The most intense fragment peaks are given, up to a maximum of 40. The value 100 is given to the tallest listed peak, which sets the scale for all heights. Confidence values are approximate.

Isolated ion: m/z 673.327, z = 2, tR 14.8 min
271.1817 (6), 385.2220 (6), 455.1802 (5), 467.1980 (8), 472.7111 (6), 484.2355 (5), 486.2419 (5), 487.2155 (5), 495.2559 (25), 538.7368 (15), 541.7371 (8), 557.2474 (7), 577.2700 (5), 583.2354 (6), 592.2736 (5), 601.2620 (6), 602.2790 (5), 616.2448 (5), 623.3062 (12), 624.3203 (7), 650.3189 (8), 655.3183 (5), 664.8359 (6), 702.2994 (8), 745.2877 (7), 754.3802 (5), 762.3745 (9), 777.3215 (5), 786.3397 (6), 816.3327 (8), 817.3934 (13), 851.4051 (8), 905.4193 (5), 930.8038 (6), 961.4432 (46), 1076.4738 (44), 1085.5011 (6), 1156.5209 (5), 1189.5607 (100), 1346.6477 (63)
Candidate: GVLDGSGHQYANK
Estimated confidence: firm, 99%
PTMs: none | Monoisotopic mass: 1344.6422 Da | Share of listed intensity explained: 53% | Bonds covered: 7 of 12 | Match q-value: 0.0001 | Observed mass: 1344.639 Da | Residues the ladder does not order: G1-V2, G5-S6, G7-H8, Y10-A11, N12-K13
Peak labels: 472.7111 y_9-NH3^2+; 495.2559 y_4; 538.7368 y_10^2+; 623.3062 y_5; 817.3934 y_7; 851.4051 b_9; 961.4432 y_9; 1076.4738 y_10; 1085.5011 b_11; 1189.5607 y_11

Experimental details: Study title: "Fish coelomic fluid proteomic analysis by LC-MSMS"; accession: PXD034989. The peptides result from digestion with trypsin. The measurements were made on timsTOF Pro.